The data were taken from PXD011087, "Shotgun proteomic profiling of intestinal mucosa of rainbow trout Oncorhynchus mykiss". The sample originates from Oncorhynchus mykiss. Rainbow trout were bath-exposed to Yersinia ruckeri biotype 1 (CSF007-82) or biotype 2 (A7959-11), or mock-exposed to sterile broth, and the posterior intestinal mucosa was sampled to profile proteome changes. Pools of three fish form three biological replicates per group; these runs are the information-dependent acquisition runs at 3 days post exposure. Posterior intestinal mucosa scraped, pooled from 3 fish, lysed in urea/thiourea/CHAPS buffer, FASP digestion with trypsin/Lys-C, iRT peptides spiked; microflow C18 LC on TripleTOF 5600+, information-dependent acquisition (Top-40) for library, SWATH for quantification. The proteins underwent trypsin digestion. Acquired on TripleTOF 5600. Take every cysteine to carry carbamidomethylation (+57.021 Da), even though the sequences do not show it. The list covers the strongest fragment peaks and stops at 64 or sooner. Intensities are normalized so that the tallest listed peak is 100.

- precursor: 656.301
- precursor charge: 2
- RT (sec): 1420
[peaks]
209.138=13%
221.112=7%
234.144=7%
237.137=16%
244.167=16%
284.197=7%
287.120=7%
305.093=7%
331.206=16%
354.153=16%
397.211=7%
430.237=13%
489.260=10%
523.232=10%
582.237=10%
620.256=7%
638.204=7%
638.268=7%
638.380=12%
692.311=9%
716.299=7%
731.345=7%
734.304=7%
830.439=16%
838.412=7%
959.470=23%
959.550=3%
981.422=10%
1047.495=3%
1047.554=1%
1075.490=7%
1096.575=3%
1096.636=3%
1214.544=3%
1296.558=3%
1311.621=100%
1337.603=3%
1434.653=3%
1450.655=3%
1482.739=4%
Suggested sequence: HVCGSPDIDPSK
Confidence in the match: strong, 90%
Mods: only the fixed ones | Elemental formula: C54H86N16O20S | Calculated mass: 1310.5925 Da | Share of listed intensity explained: 44% | Observed mass: 1310.587 Da | Stretches of unproven order: H1-V2, C3-P6, D7-D9, S11-K12
Peak assignments: 1311.621 = precursor, 237.137 = b2, 331.206 = y3, 209.138 = a2, 981.422 = b9, 234.144 = y2, 620.256 = b6-H2O, 638.268 = b6, 1075.490 = y10